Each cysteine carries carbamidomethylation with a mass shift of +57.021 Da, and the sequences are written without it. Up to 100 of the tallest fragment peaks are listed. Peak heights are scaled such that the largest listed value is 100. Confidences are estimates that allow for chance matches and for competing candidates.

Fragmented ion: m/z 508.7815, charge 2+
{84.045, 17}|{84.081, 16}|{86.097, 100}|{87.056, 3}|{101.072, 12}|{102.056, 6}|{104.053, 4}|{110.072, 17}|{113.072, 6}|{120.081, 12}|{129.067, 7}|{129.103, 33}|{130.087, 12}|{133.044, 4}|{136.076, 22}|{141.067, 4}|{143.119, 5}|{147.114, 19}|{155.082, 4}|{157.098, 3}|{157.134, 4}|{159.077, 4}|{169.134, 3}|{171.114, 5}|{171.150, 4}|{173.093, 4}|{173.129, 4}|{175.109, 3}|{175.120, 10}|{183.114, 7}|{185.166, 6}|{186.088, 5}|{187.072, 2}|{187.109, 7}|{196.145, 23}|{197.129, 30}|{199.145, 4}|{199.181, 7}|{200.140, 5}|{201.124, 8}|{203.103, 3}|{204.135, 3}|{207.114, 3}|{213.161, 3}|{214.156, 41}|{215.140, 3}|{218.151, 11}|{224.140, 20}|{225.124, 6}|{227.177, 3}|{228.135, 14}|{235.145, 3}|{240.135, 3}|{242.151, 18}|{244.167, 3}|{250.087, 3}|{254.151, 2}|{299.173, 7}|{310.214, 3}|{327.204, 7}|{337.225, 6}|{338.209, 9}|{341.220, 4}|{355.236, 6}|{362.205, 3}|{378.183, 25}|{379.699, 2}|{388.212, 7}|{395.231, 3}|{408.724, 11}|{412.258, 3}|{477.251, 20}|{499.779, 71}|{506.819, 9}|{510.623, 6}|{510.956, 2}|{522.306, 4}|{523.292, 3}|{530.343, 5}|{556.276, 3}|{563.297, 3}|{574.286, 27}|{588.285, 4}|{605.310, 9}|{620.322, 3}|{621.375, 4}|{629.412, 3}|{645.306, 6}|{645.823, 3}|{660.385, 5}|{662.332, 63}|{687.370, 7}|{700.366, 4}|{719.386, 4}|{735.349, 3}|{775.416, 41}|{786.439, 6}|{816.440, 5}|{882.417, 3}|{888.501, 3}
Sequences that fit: {"QLLGQVCAK": "99%"}
Formula: C43H77N13O13S
Monoisotopic mass: 1015.5485 Da
Intensity explained: 64%
Bond coverage: 8 of 8
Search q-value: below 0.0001
Order taken from the database: none
Fragment assignments: 147.11: y1 | 218.15: y2 | 378.18: y3 | 477.25: y4 | 605.31: y5 | 662.33: y6 | 775.42: y7 | 388.21: y7²⁺ | 888.50: y8 | 242.15: b2 | 355.24: b3 | 412.26: b4 | 129.10: y1-H2O | 130.09: y1-NH3 | 200.14: y2-H2O | 201.12: y2-NH3 | 588.29: y5-NH3 | 645.31: y6-NH3 | 379.70: y7-NH3²⁺ | 224.14: b2-H2O | 225.12: b2-NH3 | 337.23: b3-H2O | 338.21: b3-NH3 | 395.23: b4-NH3 | 522.31: b5-H2O | 523.29: b5-NH3 | 621.38: b6-H2O | 101.07: a1 | 214.16: a2 | 499.78: precursor-H2O²⁺ | 143.12: internal LG-CO | 171.11: internal LG | 186.09: internal GQ | 199.18: internal LL-CO | 227.18: internal LL | 228.14: internal QV | 299.17: internal LGQ | 84.05: Q-NH3 immonium | 84.08: K-NH3 immonium | 86.10: L/I immonium | 133.04: C(cam) immonium

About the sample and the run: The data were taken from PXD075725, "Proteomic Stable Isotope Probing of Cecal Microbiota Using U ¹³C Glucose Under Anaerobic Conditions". Sample details: organism: mouse cecal microbiota; treatment: 100% U-13C glucose labelling; medium: deoxygenated M9 medium with 0.3 g/L sodium thioglycolate; setting: anaerobic incubation. The protein sample was treated with trypsin for digestion. The instrument was Orbitrap Fusion Lumos, and the fragmentation method was HCD.